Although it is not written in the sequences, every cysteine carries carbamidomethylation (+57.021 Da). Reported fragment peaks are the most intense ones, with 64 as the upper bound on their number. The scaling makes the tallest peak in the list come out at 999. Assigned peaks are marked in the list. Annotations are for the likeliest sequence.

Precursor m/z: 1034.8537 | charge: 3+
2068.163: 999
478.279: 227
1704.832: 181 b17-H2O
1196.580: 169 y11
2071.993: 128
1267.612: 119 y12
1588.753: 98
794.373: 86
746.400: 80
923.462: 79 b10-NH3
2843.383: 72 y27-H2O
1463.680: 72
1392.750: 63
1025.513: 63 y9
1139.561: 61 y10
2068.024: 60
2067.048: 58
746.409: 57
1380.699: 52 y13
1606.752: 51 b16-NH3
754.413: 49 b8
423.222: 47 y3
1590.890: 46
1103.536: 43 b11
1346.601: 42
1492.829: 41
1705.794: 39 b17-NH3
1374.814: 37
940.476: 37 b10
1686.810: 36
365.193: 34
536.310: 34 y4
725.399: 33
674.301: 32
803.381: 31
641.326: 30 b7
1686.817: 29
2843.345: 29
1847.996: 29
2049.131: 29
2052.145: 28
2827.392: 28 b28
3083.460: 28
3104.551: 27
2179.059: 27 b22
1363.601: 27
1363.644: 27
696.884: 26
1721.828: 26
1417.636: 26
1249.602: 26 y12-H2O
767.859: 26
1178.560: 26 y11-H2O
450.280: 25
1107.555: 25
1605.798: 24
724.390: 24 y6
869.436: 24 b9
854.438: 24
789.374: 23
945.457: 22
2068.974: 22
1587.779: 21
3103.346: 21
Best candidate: GIAPNSTIDAYNFGTTVLAGNTAESTIFEK, 99%
Chemical formula: C137H212N34O48; Monoisotopic mass: 3101.5193 Da; Bond coverage: 15 of 29

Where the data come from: Organism: Chryseobacterium nematophagum. Sample details: material: culture supernatant (secreted proteins); genotype: wild type; time: overnight culture; extract: TCA precipitation. Digestion: trypsin. The peptides were measured on timsTOF HT.